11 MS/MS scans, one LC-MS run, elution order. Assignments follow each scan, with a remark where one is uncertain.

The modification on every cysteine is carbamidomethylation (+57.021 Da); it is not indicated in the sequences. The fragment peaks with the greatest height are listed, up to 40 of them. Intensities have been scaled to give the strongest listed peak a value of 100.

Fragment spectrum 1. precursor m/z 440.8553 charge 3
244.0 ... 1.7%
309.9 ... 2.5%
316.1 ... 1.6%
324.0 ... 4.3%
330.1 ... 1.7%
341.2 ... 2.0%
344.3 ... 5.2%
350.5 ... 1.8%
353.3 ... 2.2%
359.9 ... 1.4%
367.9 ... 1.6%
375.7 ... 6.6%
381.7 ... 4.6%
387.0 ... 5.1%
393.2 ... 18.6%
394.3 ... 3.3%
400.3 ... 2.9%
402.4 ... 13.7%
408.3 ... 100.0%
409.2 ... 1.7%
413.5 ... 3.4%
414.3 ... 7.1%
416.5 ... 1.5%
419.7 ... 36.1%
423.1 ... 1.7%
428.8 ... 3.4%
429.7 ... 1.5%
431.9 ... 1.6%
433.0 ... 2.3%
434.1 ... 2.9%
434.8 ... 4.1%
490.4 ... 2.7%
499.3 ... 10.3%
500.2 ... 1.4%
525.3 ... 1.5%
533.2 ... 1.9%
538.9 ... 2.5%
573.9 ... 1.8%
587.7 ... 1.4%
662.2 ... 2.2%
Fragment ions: 662.2 -> y5; 400.3 -> y6++; 499.3 -> y8++; 324.0 -> b2; 419.7 -> b7-H3PO4++; 393.2 -> a3; 408.3 -> precursor-H3PO4+++
Peptide candidates: {"RS[Phospho]PTHEM[Oxidation]NPR": "leaning, 80%", "RSPT[Phospho]HEM[Oxidation]NPR": "doubtful, 20%"}
Source protein: Opalin (Opalin, Q7M750)
Protein's organism: Mus musculus
Neutral mass: 1319.544 Da

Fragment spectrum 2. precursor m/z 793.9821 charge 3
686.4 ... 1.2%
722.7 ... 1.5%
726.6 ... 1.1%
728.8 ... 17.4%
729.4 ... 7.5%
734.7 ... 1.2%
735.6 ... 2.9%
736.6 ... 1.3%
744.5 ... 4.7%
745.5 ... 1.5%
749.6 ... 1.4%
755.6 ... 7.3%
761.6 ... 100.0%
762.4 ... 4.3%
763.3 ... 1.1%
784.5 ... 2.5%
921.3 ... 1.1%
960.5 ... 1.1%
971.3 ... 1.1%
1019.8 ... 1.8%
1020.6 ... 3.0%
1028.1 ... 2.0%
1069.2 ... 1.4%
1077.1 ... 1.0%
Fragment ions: 761.6 -> precursor-H3PO4+++
Peptide candidates: {"VQS[Phospho]QEETRSDEEDRAS[Phospho]EPK": "tentative, 45%", "VQS[Phospho]QEETRS[Phospho]DEEDRASEPK": "doubtful, 20%", "VQSQEETRS[Phospho]DEEDRAS[Phospho]EPK": "doubtful, 10%", "VQSQEET[Phospho]RSDEEDRAS[Phospho]EPK": "doubtful, 5%"}
Neutral mass: 2378.924 Da

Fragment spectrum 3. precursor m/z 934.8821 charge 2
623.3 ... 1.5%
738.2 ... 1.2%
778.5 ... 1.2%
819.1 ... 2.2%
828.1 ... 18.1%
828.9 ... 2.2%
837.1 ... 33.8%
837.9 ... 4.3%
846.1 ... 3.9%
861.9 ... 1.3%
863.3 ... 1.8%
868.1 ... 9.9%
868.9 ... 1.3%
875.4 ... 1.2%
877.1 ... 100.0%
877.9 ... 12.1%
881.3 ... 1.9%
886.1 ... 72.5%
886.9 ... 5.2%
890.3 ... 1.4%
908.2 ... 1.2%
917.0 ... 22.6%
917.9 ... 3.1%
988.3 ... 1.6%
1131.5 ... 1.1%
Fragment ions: 738.2 -> y5; 881.3 -> b7; 890.3 -> y7-H3PO4; 886.1 -> precursor-H3PO4++
Peptide candidates: {"EEQELHDIHS[Phospho]TRS[Phospho]K": "tentative, 45%", "EEQELHDIHST[Phospho]RS[Phospho]K": "doubtful, 20%", "EEQELHDIHS[Phospho]T[Phospho]RSK": "doubtful, 20%"}
Source protein: Neuronal membrane glycoprotein M6-a (Gpm6a, P35802)
Protein's organism: Mus musculus
Neutral mass: 1867.750 Da

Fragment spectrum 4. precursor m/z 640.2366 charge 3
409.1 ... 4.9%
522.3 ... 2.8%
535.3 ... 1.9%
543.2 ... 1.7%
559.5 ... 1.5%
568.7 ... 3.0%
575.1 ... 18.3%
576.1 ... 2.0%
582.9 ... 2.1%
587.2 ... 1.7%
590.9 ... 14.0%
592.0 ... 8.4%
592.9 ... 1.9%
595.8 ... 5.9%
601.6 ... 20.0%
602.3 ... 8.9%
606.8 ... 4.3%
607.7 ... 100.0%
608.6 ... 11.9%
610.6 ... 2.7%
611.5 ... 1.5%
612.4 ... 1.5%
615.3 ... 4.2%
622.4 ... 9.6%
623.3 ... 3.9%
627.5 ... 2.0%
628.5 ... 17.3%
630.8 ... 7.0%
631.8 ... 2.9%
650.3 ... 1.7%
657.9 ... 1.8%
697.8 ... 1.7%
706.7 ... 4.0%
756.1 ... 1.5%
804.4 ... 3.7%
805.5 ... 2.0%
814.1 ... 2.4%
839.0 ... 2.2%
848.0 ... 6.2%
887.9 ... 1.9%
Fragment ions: 522.3 -> y4; 839.0 -> y15-H3PO4++; 706.7 -> b14-H3PO4++; 607.7 -> precursor-H3PO4+++
Peptide candidates: {"GSS[Phospho]DGRGSDS[Phospho]ESDLPHR": "doubtful, 25%", "GSS[Phospho]DGRGS[Phospho]DSESDLPHR": "doubtful, 25%", "GS[Phospho]SDGRGSDS[Phospho]ESDLPHR": "doubtful, 10%", "GS[Phospho]SDGRGS[Phospho]DSESDLPHR": "doubtful, 10%"}
Neutral mass: 1917.688 Da

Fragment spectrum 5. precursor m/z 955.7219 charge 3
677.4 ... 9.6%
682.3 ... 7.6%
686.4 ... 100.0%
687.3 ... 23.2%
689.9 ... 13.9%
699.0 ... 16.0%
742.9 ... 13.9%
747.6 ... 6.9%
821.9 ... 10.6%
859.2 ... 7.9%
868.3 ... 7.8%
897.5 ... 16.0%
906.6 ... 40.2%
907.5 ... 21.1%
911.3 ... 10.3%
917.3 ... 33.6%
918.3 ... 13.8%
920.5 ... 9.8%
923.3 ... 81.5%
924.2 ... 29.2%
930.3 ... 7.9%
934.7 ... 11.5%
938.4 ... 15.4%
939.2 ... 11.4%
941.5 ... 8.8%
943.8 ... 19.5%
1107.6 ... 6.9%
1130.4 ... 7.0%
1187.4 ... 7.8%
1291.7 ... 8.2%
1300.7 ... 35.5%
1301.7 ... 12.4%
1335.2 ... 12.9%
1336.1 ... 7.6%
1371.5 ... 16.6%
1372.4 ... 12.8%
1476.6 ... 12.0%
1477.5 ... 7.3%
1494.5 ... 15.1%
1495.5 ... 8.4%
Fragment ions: 1130.4 -> y10; 1187.4 -> y11; 1371.5 -> y13; 686.4 -> y13++; 742.9 -> y14++; 821.9 -> y16++; 930.3 -> y18++; 920.5 -> b7; 1494.5 -> b13; 917.3 -> b17++; 1300.7 -> b24++; 677.4 -> y13-H2O++; 1476.6 -> b13-H2O; 699.0 -> b13-H3PO4++; 747.6 -> b14-H3PO4++; 859.2 -> b16-H2O++; 1291.7 -> b24-H2O++; 1335.2 -> b25-H2O++; 923.3 -> precursor-H3PO4+++; 1372.4 -> y13 M+1; 1477.5 -> b13-H2O M+1; 1495.5 -> b13 M+1
Peptide candidates: {"SRTLS[Phospho]QS[Phospho]SESGTLPSGPPGHTM[Oxidation]EVSC": "doubtful, 10%", "SRTLS[Phospho]QSS[Phospho]ESGTLPSGPPGHTM[Oxidation]EVSC": "doubtful, 10%", "SRTLSQS[Phospho]S[Phospho]ESGTLPSGPPGHTM[Oxidation]EVSC": "doubtful, 10%", "SRTLS[Phospho]QSSES[Phospho]GTLPSGPPGHTM[Oxidation]EVSC": "doubtful, 5%"}
Neutral mass: 2864.144 Da

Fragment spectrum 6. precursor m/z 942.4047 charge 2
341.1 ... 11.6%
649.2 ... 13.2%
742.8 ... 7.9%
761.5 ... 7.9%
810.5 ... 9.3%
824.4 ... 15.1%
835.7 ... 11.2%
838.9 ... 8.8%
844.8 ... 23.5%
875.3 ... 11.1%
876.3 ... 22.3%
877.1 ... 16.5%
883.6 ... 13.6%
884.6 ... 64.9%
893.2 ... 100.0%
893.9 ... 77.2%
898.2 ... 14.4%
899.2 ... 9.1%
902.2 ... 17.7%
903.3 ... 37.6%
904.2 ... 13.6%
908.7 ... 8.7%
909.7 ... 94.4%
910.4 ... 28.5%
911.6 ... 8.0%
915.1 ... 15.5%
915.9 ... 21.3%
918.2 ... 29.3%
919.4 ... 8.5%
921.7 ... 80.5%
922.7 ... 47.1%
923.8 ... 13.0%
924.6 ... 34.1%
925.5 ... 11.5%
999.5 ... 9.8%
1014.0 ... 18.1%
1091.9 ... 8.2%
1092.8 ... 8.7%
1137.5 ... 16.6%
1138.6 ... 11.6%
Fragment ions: 341.1 -> y3; 824.4 -> y8; 1137.5 -> y11; 761.5 -> y15-H3PO4++; 649.2 -> b6-H3PO4; 875.3 -> b8-H3PO4; 893.2 -> precursor-H3PO4++; 1138.6 -> y11 M+1
Peptide candidates: {"S[Phospho]PSDLS[Phospho]PESPVLSSPPK": "leaning, 65%", "S[Phospho]PSDLSPESPVLSS[Phospho]PPK": "doubtful, 10%", "S[Phospho]PS[Phospho]DLSPESPVLSSPPK": "doubtful, 5%"}
Neutral mass: 1882.795 Da

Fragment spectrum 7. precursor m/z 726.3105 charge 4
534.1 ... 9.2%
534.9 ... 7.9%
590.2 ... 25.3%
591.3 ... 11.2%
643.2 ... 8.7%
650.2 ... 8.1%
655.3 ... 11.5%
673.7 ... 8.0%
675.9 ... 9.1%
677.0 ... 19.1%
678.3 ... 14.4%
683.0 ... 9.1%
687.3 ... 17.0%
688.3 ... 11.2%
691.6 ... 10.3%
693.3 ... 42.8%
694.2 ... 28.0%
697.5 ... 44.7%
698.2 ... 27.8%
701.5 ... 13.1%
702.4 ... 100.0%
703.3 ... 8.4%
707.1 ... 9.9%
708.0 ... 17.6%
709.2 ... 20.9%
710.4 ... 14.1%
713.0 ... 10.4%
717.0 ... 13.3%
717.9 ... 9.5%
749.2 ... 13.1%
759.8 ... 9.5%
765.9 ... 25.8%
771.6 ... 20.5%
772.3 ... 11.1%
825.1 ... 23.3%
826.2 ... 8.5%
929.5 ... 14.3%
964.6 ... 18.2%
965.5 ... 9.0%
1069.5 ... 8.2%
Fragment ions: 534.1 -> y4; 749.2 -> y6; 590.2 -> b5; 687.3 -> b6; 673.7 -> y12-H2O++; 964.6 -> b19-H3PO4++; 591.3 -> b5 M+1
Peptide candidates: {"ALYLEPSDGVS[Phospho]PTQETGEAQSQDDER": "tentative, 40%", "ALYLEPS[Phospho]DGVSPTQETGEAQSQDDER": "doubtful, 10%"}
Neutral mass: 2901.213 Da

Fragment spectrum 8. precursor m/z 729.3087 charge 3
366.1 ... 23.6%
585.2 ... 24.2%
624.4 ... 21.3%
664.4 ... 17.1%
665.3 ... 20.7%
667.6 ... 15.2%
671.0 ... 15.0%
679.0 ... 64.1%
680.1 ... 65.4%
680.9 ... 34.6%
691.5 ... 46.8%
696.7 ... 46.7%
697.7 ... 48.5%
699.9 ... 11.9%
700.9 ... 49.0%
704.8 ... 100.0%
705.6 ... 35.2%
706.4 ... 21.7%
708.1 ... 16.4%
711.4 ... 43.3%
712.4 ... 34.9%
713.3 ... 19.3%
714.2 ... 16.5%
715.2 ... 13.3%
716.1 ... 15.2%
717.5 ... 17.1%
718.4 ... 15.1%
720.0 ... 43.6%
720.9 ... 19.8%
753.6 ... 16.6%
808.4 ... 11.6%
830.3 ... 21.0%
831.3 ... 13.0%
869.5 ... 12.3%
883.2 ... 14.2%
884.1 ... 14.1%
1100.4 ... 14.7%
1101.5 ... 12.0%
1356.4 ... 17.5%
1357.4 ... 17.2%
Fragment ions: 366.1 -> y7++; 830.3 -> y8; 704.8 -> y13++; 869.5 -> y16++; 664.4 -> b6; 1356.4 -> b12; 679.0 -> b12++; 696.7 -> precursor-H3PO4+++; 831.3 -> y8 M+1; 1357.4 -> b12 M+1
Peptide candidates: {"AS[Phospho]PITNDGEDEFVPSDGLDK": "fairly confident, 85%"}
Formula: C89H137N22O40P
Intensity explained: 31%
Source protein: DNA topoisomerase 2-beta (Top2b, Q64511)
Protein's organism: Mus musculus
Neutral mass: 2184.904 Da

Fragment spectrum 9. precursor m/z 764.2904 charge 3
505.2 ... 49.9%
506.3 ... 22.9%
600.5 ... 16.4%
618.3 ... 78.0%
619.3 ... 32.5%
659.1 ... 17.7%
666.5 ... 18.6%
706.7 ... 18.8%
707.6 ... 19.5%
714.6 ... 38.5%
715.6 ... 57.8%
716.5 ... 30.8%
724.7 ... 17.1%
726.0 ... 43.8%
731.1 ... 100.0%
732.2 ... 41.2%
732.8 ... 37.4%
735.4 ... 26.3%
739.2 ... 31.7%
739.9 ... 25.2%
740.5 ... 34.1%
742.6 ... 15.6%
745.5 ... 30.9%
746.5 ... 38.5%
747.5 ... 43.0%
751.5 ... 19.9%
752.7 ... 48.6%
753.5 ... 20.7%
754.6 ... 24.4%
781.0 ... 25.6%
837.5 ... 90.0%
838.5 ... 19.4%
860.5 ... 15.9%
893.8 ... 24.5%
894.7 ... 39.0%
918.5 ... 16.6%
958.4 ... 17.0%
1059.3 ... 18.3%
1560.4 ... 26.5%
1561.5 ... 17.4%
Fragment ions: 505.2 -> y4; 618.3 -> y5; 860.5 -> y7; 740.5 -> y12++; 1560.4 -> b13; 781.0 -> b13++; 837.5 -> b14++; 893.8 -> b15++; 1059.3 -> b18++; 958.4 -> b9-H3PO4; 506.3 -> y4 M+1; 619.3 -> y5 M+1; 1561.5 -> b13 M+1
Peptide candidates: {"DEGS[Phospho]DIDDEDMEELLNDTR": "fairly confident, 90%"}
Formula: C86H136N23O46PS
Intensity explained: 35%
Source protein: ATP-dependent RNA helicase DDX55 (Ddx55, Q6ZPL9)
Protein's organism: Mus musculus
Neutral mass: 2289.849 Da

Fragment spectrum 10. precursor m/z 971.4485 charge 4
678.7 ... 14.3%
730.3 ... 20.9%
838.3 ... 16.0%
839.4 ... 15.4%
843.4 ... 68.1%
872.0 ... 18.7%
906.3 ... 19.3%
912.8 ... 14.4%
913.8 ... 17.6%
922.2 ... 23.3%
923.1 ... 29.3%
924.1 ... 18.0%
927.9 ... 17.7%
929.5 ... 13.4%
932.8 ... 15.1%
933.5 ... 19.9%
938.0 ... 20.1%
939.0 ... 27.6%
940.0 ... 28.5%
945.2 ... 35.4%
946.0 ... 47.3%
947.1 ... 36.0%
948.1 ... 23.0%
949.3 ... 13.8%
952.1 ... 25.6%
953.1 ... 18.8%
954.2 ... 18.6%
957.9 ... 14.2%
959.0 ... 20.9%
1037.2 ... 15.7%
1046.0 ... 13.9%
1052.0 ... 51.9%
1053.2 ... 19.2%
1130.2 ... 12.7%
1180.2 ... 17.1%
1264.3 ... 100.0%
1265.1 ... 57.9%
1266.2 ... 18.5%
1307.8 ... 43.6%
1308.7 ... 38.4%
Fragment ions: 1180.2 -> y22++; 1264.3 -> y24++; 843.4 -> y24+++; 1307.8 -> y25++; 730.3 -> b6
Peptide candidates: {"QEESQQPLTDLSPAGVTVLGAFGDS[Phospho]PTPTPDHEEPR": "tentative, 45%", "QEESQQPLTDLSPAGVTVLGAFGDSPT[Phospho]PTPDHEEPR": "doubtful, 20%", "QEESQQPLTDLSPAGVTVLGAFGDSPTPT[Phospho]PDHEEPR": "doubtful, 20%"}
Source protein: PILR alpha-associated neural protein (Pianp, Q6P1B3)
Protein's organism: Mus musculus
Neutral mass: 3881.765 Da

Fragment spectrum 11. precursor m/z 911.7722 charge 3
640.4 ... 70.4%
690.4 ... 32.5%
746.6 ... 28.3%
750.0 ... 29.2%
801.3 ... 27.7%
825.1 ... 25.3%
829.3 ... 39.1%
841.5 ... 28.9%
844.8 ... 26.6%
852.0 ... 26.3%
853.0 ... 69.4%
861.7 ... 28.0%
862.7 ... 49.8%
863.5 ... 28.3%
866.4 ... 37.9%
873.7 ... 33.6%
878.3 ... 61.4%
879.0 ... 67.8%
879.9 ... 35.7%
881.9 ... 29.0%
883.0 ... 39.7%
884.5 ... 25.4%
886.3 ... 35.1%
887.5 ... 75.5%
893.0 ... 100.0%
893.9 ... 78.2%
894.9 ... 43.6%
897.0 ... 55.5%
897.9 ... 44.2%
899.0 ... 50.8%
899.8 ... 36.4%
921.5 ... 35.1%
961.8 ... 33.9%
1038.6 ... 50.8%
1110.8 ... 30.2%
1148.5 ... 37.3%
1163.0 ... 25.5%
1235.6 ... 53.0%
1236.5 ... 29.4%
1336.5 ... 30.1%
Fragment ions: 1235.6 -> y12; 1336.5 -> y13; 640.4 -> b7; 921.5 -> b10; 750.0 -> b15++; 879.0 -> precursor-H3PO4+++; 1236.5 -> y12 M+1
Peptide candidates: {"PGDTGLVPLAYVTLTPTPSS[Phospho]PPGSSQN": "doubtful, 25%", "GPDTGLVPLAYVTLTPTPSS[Phospho]PPGSSQN": "doubtful, 20%", "GPDTGLVPLAY[Phospho]VTLTPTPSSPPGSSQN": "doubtful, 5%"}
Neutral mass: 2732.295 Da

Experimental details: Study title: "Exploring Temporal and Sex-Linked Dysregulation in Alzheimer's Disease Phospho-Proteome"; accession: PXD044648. The sample material stems from Mus musculus. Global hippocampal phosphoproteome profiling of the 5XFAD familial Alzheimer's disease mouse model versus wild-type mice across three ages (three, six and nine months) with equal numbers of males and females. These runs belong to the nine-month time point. Hippocampus lysed in 2% SDS with protease/phosphatase inhibitors, FASP digestion with LysC/trypsin, C18 desalting, TiO2 phosphopeptide enrichment; 300 ng injected, randomized; NanoAcquity UPLC with Orbitrap Elite LC-MS/MS. Conditions of this sample: material: hippocampus; time: 9 months of age; extract: TiO2-enriched phosphopeptides. For digestion, trypsin was used. Measured on LTQ Orbitrap Elite (CID). Fragment masses are of low resolution, good to about 0.5 m/z.